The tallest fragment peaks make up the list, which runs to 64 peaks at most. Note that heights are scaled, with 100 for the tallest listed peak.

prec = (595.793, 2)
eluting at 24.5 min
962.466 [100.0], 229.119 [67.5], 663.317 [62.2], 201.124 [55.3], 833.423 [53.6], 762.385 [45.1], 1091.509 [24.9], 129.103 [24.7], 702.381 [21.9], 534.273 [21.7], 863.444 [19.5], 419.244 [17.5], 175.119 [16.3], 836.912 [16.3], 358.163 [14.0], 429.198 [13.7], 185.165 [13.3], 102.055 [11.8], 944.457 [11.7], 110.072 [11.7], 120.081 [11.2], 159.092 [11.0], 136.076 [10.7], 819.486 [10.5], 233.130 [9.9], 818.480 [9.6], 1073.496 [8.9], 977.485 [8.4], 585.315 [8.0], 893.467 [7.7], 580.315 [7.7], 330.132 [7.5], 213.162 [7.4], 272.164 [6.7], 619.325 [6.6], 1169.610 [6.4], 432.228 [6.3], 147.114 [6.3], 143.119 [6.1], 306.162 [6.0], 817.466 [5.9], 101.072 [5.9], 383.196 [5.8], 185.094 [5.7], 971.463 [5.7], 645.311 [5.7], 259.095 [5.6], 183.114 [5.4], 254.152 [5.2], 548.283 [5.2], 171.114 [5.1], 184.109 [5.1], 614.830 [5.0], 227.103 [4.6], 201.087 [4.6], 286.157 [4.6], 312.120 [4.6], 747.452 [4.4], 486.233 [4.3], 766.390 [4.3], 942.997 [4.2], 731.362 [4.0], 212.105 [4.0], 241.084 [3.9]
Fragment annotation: {"175.12": "y1 +R", "306.16": "y2 +M", "419.24": "y3 +L", "534.27": "y4 +D", "663.32": "y5 +E", "762.39": "y6 +V", "833.42": "y7 +A", "962.47": "y8 +E", "1091.51": "y9 +E", "229.12": "b2 +VE", "358.16": "b3 +E", "429.20": "b4 +A", "645.31": "y5-H2O", "944.46": "y8-H2O", "1073.50": "y9-H2O", "201.12": "a2", "143.12": "int AV-CO", "171.11": "int AV", "201.09": "int EA", "241.08": "int EE-H2O", "259.10": "int EE", "312.12": "int EEA-H2O", "330.13": "int EEA", "102.06": "immonium E"}
Best candidate: VEEAVEDLMR
Match probability: 0.99
Molecular formula: C49H83N13O19S
Monoisotopic mass: 1189.5649 Da
Share of listed intensity explained: 63%
Species: Acididesulfobacillus acetoxydans
Observed mass: 1189.571 Da
Order taken from the database: none

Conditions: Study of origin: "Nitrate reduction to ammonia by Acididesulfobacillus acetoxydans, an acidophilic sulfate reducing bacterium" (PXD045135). The material is from Acididesulfobacillus acetoxydans. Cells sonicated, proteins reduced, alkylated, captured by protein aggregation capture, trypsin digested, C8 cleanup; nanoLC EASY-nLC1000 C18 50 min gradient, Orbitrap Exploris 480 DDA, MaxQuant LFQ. Conditions of this sample: strain: DSM 29876; material: cells; medium: anoxic basal medium with glycerol and yeast extract; time: mid-exponential phase; treatment: nitrate as electron acceptor (20 mM nitrate). For digestion, trypsin was used. Peptides were fragmented with HCD and the spectra were recorded on Orbitrap Exploris 480.